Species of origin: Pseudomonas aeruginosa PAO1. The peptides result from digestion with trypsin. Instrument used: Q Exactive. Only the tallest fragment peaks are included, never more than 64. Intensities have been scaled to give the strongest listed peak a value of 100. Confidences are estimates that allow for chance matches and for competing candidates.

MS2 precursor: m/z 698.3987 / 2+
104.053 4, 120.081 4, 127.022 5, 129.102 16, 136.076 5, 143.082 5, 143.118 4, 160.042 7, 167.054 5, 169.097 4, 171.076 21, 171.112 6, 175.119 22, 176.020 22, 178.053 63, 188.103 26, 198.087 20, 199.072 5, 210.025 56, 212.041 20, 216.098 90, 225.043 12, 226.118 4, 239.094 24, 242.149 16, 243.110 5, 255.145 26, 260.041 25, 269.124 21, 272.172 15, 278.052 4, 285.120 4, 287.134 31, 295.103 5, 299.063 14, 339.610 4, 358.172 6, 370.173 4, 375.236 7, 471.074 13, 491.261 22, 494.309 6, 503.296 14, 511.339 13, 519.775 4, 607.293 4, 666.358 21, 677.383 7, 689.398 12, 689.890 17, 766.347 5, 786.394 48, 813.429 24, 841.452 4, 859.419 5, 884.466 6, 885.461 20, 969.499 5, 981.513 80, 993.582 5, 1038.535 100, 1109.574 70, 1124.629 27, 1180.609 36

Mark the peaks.
y1	175.119
y2	272.172
y8	786.394
y9	885.461
b2	171.112
b3	242.149
b5	511.339
b11	993.582
b12	1124.629
y2-NH3	255.145
b5-NH3	494.309
a2	143.118
precursor-H2O++	689.398
precursor-NH3++	689.890
internal-PGA	226.118
internal-GAAS	287.134
M immonium	104.053

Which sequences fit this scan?
1. VAALRVPGAASMPR (high)

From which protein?
Aspartate--tRNA(Asp/Asn) ligase (aspS, Q51422), residues 321 to 334.

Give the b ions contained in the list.
b2, b3, b5, b11 and b12.

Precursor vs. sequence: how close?
Theoretical m/z 698.3981; mass error +0.9 ppm.